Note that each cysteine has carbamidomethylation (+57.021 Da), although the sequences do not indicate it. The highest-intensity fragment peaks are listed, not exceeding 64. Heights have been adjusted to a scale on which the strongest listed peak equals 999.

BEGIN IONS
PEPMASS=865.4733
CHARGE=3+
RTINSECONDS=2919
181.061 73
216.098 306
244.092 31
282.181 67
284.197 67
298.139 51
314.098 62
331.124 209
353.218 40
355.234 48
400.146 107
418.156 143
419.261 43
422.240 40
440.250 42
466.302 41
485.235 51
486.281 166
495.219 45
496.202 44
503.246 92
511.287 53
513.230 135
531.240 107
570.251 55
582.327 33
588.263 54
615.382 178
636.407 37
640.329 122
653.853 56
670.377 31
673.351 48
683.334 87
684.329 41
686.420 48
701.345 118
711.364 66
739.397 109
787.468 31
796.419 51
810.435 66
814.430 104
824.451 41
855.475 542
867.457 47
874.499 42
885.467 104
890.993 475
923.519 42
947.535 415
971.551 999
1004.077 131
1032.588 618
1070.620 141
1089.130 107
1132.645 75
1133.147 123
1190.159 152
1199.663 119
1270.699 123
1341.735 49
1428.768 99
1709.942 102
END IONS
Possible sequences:
* SQDSLGLLAPLASAAEVPSTAPVSGKK: 99%
PTMs: none | Molecular formula: C113H192N30O39 | Monoisotopic mass: 2593.3963 Da | Backbone bonds with an ion: 19 of 26 | Order not shown by the fragments: S1-Q2, P10-A12, P22-V23, S24-K27
Peak annotations:
ion	m/z
b2	216.098
internal-QD	244.092
internal-LAP	282.181
internal-LGL	284.197
b3-NH3	314.098
b3	331.124
internal-APLA	353.218
internal-GLLA	355.234
b4-H2O	400.146
b4	418.156
y4	419.261
internal-PLASA	440.250
y10^2+	486.281
a5	503.246
internal-PLASAA	511.287
b5-H2O	513.230
b5	531.240
b6-H2O	570.251
b6	588.263
y6	615.382
a7	673.351
b7-H2O	683.334
y7	686.420
b7	701.345
y8	787.468
b8-H2O	796.419
b8	814.430
y18^2+	855.475
b9-H2O	867.457
y9	874.499
b9	885.467
y19^2+	890.993
y20^2+	947.535
y10	971.551
y21^2+	1004.077
y22^2+	1032.588
y11	1070.620
y23^2+	1089.130
y24^2+	1132.645
y24^2+ M+1	1133.147
y25^2+	1190.159
y12	1199.663
y13	1270.699
y14	1341.735
y15	1428.768
y18	1709.942

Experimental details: Sample details: run type: standard. These are HCD spectra. These are synthetic peptides, not a digest.